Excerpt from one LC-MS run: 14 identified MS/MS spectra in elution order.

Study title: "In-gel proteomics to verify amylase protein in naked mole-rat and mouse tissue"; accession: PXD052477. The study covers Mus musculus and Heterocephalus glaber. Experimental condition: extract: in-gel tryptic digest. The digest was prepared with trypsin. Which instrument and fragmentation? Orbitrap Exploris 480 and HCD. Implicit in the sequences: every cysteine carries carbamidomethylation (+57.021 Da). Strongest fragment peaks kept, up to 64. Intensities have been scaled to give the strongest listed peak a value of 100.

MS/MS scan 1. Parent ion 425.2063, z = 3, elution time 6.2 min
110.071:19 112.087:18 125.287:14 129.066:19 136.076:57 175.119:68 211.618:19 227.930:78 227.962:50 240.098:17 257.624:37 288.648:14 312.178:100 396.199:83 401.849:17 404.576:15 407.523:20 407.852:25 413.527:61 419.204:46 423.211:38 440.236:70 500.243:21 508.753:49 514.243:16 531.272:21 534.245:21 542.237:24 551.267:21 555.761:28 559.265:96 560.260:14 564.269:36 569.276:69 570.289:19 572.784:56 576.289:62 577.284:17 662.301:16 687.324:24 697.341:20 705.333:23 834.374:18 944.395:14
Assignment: EQRYQEQHR
Confidence: very strong
Next best: -
Intensity explained: 64%
Assigned peaks: 110.071 = imm H | 112.087 = imm R-NH3 | 136.076 = imm Y | 175.119 = y1 | 240.098 = b2-H2O | 312.178 = y2 | 396.199 = b3-H2O | 419.204 = precursor-H2O³⁺ | 423.211 = y3-NH3 | 440.236 = y3 | 500.243 = y7-NH3²⁺ | 508.753 = y7²⁺ | 551.267 = y4-H2O | 559.265 = b4-H2O | 564.269 = y8-NH3²⁺ | 569.276 = y4 | 572.784 = y8²⁺ | 576.289 = QRYQ internal | 687.324 = b5-H2O | 697.341 = y5 | 705.333 = b5 | 834.374 = b6

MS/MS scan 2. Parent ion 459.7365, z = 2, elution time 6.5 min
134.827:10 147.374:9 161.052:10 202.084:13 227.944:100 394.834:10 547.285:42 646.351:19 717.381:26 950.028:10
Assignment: SNAVEDRK
Confidence: strong
Next best: -
Intensity explained: 40%
Assigned peaks: 202.084 = b2 | 547.285 = y4 | 646.351 = y5 | 717.381 = y6

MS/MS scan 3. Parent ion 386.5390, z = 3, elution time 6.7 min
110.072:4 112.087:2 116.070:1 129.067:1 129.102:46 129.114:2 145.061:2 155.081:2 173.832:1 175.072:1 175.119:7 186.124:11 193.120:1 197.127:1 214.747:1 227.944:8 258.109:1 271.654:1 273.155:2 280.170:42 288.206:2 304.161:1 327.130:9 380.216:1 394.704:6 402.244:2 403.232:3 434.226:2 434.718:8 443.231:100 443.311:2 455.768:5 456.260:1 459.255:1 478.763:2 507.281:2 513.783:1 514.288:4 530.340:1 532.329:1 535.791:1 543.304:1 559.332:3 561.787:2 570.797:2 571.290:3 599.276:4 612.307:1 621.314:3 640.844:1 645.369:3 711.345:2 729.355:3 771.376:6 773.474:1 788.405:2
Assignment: SGKPGGDVRER
Confidence: very strong
Next best: -
Intensity explained: 65%
Assigned peaks: 112.087 = imm R-NH3 | 129.114 = imm R | 145.061 = b2 | 155.081 = PG internal | 175.119 = y1 | 186.124 = GK internal | 271.654 = y4-NH3²⁺ | 273.155 = b3 | 280.170 = y4²⁺ | 304.161 = y2 | 327.130 = PGGD internal | 394.704 = y7²⁺ | 434.226 = y8-H2O²⁺ | 434.718 = y8-NH3²⁺ | 443.231 = y8²⁺ | 507.281 = y9²⁺ | 535.791 = y10²⁺ | 559.332 = y4 | 599.276 = b7 | 771.376 = y7-NH3 | 788.405 = y7

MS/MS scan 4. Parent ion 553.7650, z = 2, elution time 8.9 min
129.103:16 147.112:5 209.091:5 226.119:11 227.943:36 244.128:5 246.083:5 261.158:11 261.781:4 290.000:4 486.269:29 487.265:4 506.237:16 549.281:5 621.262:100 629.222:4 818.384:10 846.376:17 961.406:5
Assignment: ARYDDPQNK
Confidence: very strong
Next best: -
Intensity explained: 75%
Assigned peaks: 129.103 = y1-H2O | 147.112 = y1 | 226.119 = PQ internal | 244.128 = y2-NH3 | 261.158 = y2 | 486.269 = y4 | 506.237 = b4 | 621.262 = b5 | 818.384 = a7 | 846.376 = b7

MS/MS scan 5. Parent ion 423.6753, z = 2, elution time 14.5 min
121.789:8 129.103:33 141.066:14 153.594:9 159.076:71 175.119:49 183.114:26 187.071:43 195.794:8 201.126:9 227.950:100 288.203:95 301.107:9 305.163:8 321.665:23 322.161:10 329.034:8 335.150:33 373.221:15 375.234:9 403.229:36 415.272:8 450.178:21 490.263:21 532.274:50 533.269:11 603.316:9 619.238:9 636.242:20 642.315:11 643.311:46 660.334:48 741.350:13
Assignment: [Gln->pyro-Glu]-QVGEDCR
Confidence: very strong
Next best: -
Intensity explained: 17%
Assigned peaks: 175.119 = y1 | 183.114 = a2 | 335.150 = y2 | 450.178 = y3 | 636.242 = y5

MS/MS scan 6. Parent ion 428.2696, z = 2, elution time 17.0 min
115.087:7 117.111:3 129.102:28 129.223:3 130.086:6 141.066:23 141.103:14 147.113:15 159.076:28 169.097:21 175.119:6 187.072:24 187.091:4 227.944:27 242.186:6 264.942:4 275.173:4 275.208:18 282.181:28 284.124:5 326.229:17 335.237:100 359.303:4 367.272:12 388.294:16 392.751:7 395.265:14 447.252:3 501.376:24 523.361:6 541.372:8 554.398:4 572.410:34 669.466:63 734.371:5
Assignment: ADPALIKK
Confidence: very strong
Next best: -
Intensity explained: 78%
Assigned peaks: 129.102 = y1-H2O | 130.086 = y1-NH3 | 141.103 = PA-CO internal | 147.113 = y1 | 159.076 = a2 | 169.097 = PA internal | 187.072 = b2 | 242.186 = IK internal | 275.208 = y2 | 282.181 = PAL internal | 284.124 = b3 | 335.237 = y6²⁺ | 388.294 = y3 | 392.751 = y7²⁺ | 395.265 = PALI internal | 501.376 = y4 | 523.361 = PALIK internal | 572.410 = y5 | 669.466 = y6

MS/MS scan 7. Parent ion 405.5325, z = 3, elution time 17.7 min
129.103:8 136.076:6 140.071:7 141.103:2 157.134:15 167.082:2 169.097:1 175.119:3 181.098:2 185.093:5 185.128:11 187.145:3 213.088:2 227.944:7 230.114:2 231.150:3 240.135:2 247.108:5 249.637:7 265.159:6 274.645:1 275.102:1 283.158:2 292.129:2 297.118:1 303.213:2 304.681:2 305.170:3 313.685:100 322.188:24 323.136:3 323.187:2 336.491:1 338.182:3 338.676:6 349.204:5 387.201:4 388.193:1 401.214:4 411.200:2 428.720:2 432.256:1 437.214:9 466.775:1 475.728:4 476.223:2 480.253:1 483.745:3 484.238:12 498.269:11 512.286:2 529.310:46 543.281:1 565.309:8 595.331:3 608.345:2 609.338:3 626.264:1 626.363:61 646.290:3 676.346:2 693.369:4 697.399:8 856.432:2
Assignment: ETQYQKDFR
Confidence: very strong
Next best: -
Intensity explained: 19%
Assigned peaks: 136.076 = imm Y | 175.119 = y1 | 213.088 = b2-H2O | 274.645 = y4-NH3²⁺ | 283.158 = y4²⁺ | 322.188 = y2 | 338.182 = y5-H2O²⁺ | 338.676 = y5-NH3²⁺ | 428.720 = y6²⁺ | 437.214 = y3 | 483.745 = y7-H2O²⁺ | 484.238 = y7-NH3²⁺ | 565.309 = y4 | 676.346 = y5-NH3 | 693.369 = y5 | 856.432 = y6

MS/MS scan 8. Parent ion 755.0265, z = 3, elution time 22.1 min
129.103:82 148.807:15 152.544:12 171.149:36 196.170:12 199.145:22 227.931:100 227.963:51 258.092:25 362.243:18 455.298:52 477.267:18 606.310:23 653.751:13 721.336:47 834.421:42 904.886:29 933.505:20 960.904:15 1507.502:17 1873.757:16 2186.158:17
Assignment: VVKQPCPSDGDM[Oxidation]VIDEDKSK
Confidence: strong
Next best: -
Intensity explained: 58%
Assigned peaks: 129.103 = y1-H2O | 171.149 = a2 | 199.145 = b2 | 258.092 = PC internal | 362.243 = y3 | 455.298 = b4 | 477.267 = y4 | 606.310 = y5 | 721.336 = y6 | 834.421 = y7 | 904.886 = y16²⁺

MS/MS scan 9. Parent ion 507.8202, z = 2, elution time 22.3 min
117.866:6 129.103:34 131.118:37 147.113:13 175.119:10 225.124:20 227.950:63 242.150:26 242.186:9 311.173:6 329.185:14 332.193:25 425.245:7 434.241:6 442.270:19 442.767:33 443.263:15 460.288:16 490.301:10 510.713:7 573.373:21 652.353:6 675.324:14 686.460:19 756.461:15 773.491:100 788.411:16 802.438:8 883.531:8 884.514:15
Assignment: LQSLLKGQK
Confidence: very strong
Next best: -
Intensity explained: 69%
Assigned peaks: 129.103 = y1-H2O | 147.113 = y1 | 225.124 = b2-NH3 | 242.150 = b2 | 242.186 = LK internal | 311.173 = b3-H2O | 329.185 = b3 | 332.193 = y3 | 425.245 = b4-NH3 | 442.270 = b4 | 442.767 = y8-NH3²⁺ | 443.263 = y4-NH3 | 460.288 = y4 | 573.373 = y5 | 686.460 = y6 | 756.461 = y7-NH3 | 773.491 = y7 | 883.531 = y8-H2O | 884.514 = y8-NH3

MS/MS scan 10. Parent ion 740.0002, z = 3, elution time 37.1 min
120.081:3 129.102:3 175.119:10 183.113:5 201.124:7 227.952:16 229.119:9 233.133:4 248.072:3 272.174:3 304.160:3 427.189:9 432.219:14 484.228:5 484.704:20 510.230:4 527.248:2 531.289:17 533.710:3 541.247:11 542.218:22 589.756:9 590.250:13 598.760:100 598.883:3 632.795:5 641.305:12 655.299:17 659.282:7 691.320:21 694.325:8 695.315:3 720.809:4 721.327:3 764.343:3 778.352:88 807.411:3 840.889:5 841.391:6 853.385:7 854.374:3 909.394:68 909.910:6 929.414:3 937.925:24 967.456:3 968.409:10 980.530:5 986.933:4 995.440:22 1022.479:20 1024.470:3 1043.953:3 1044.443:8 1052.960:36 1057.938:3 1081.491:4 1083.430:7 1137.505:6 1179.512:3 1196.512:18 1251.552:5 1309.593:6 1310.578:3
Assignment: IDDGHRLCNDLMSCVQER
Confidence: very strong
Next best: -
Intensity explained: 77%
Assigned peaks: 175.119 = y1 | 201.124 = a2 | 229.119 = b2 | 248.072 = SC internal | 304.160 = y2 | 432.219 = y3 | 484.228 = b8²⁺ | 531.289 = y4 | 541.247 = b9²⁺ | 589.756 = b10-H2O²⁺ | 590.250 = b10-NH3²⁺ | 598.760 = b10²⁺ | 655.299 = b11²⁺ | 691.320 = y5 | 694.325 = b6 | 764.343 = b13²⁺ | 778.352 = y6 | 807.411 = b7 | 840.889 = y13²⁺ | 841.391 = y13²⁺+i | 909.394 = y7 | 929.414 = y15-NH3²⁺ | 937.925 = y15²⁺ | 967.456 = b8 | 986.933 = y16-NH3²⁺ | 995.440 = y16²⁺ | 1022.479 = y8 | 1043.953 = y17-H2O²⁺ | 1044.443 = y17-NH3²⁺ | 1052.960 = y17²⁺ | 1081.491 = b9 | 1137.505 = y9 | 1196.512 = b10 | 1251.552 = y10 | 1309.593 = b11

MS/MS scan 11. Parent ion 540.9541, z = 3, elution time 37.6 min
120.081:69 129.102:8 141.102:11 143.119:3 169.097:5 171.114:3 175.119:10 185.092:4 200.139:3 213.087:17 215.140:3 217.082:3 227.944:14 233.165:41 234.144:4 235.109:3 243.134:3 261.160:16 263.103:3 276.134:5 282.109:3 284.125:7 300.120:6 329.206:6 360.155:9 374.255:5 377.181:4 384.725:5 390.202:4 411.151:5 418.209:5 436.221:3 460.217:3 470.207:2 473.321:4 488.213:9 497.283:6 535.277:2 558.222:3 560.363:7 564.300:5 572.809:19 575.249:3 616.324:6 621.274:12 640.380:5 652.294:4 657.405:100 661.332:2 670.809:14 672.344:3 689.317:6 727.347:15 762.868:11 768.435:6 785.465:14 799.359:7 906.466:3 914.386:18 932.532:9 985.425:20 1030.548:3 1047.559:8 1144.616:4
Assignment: FLESPDFQPSVAKR
Confidence: very strong
Next best: -
Intensity explained: 68%
Assigned peaks: 120.081 = imm F | 143.119 = VA-CO internal | 171.114 = VA internal | 175.119 = y1 | 185.092 = SP internal | 200.139 = AK internal | 213.087 = PD internal | 215.140 = LE-CO internal | 217.082 = ES internal | 233.165 = a2 | 235.109 = DF-CO internal | 243.134 = LE internal | 261.160 = b2 | 263.103 = DF internal | 276.134 = FQ internal | 282.109 = SPD-H2O internal | 300.120 = SPD internal | 329.206 = y6²⁺ | 360.155 = PDF internal | 374.255 = y3 | 384.725 = y7-NH3²⁺ | 390.202 = b3 | 460.217 = FQPS internal | 473.321 = y4 | 488.213 = PDFQ internal | 535.277 = precursor-NH3³⁺ | 564.300 = y10-NH3²⁺ | 572.809 = y10²⁺ | 616.324 = y11²⁺ | 640.380 = y6-NH3 | 657.405 = y6 | 689.317 = b6 | 768.435 = y7-NH3 | 785.465 = y7 | 932.532 = y8 | 1047.559 = y9 | 1144.616 = y10

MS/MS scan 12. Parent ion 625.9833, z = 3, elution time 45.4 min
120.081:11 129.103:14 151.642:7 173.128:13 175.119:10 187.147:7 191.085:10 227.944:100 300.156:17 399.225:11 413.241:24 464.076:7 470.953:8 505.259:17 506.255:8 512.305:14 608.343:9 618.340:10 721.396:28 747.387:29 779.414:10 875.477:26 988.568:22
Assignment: M[Oxidation]ATDPENIIKEIAVCR
Confidence: very strong
Next best: -
Intensity explained: 45%
Assigned peaks: 175.119 = y1 | 191.085 = a2 | 413.241 = EIAV internal | 505.259 = y4 | 608.343 = y10²⁺ | 618.340 = y5 | 721.396 = y12²⁺ | 747.387 = y6 | 875.477 = y7 | 988.568 = y8

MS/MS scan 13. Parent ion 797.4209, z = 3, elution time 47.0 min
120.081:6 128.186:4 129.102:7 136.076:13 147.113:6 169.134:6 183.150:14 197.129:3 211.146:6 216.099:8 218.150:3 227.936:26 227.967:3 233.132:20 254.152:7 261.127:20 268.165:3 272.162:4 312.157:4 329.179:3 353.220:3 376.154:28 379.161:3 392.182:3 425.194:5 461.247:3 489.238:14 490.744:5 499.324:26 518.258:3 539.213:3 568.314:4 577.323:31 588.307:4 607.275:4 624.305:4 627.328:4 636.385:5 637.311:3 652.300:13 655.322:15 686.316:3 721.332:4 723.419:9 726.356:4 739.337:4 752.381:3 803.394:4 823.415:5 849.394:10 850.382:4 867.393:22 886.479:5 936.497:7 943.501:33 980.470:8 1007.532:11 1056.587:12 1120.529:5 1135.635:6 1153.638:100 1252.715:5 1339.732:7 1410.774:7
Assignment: M[Oxidation]LDLYSQIASVPIGYSHPALAK
Confidence: very strong
Next best: -
Intensity explained: 80%
Assigned peaks: 129.102 = y1-H2O | 136.076 = imm Y | 147.113 = y1 | 183.150 = PI-CO internal | 197.129 = b2-CH4SO | 211.146 = PI internal | 216.099 = SQ internal | 218.150 = y2 | 233.132 = a2 | 254.152 = IAS-H2O internal | 261.127 = b2 | 268.165 = PIG internal | 272.162 = IAS internal | 312.157 = b3-CH4SO | 353.220 = PALA internal | 376.154 = b3 | 379.161 = YSQ internal | 392.182 = DLY internal | 461.247 = a4 | 489.238 = b4 | 499.324 = y5 | 518.258 = PIGYS internal | 568.314 = y11-H2O²⁺ | 577.323 = y11²⁺ | 588.307 = b5-CH4SO | 624.305 = a5 | 636.385 = y6 | 652.300 = b5 | 655.322 = PIGYSH internal | 723.419 = y7 | 739.337 = b6 | 803.394 = b7-CH4SO | 867.393 = b7 | 886.479 = y8 | 943.501 = y9 | 980.470 = b8 | 1056.587 = y10 | 1120.529 = b10-H2O | 1135.635 = y11-H2O | 1153.638 = y11 | 1252.715 = y12 | 1339.732 = y13 | 1410.774 = y14

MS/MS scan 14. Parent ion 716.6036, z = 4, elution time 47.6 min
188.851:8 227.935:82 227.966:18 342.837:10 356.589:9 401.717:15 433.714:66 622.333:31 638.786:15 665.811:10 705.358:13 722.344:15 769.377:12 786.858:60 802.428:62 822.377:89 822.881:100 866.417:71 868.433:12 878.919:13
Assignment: DQHDTFFLRDPAEALQLPM[Oxidation]GYVQR
Confidence: strong
Next best: -
Intensity explained: 73%
Assigned peaks: 401.717 = y7-CH4SO²⁺ | 433.714 = y7²⁺ | 622.333 = y5 | 722.344 = b12²⁺ | 786.858 = b13²⁺ | 802.428 = y7-CH4SO | 822.377 = b14²⁺ | 822.881 = b14²⁺+i | 866.417 = y7 | 878.919 = b15²⁺